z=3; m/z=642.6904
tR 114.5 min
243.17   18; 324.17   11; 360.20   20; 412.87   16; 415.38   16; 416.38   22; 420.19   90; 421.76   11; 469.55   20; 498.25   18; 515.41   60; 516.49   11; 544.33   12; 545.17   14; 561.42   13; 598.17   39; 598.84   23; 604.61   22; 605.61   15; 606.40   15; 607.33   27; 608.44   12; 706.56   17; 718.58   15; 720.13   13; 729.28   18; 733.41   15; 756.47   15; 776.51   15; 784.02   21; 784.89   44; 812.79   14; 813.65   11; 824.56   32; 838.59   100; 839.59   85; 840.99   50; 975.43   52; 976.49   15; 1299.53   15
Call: DMLMLENQLPLLVLQR
Confidence: 0.99
Competing matches: none in contention
Modifications: none
Monoisotopic mass: 1925.0478 Da
Bonds covered: 9 of 15
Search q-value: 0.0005
Observed mass: 1925.049 Da
Fragment annotation:
* 416.38 = y3
* 515.41 = y4
* 838.59 = y7
* 420.19 = y7 2+
* 718.58 = y12 2+
* 784.02 = y13 2+
* 840.99 = y14 2+
* 360.20 = b3
* 733.41 = b6
* 975.43 = b8
* 545.17 = b9 2+
* 706.56 = b12 2+
* 812.79 = b14 2+
* 516.49 = y4 iso1
* 976.49 = b8 iso1

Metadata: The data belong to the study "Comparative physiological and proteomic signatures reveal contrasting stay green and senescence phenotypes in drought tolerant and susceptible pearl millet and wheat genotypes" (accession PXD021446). The study's record names Triticum aestivum and [Pennisetum] glaucum subsp. monodii. Sample conditions: extract: total protein, SDS-PAGE pre-fractionated, in-gel tryptic digest. Protease used: trypsin. Data were collected with CID fragmentation on LTQ Orbitrap Elite. Fragments were measured at unit resolution, so match them within 0.5 m/z.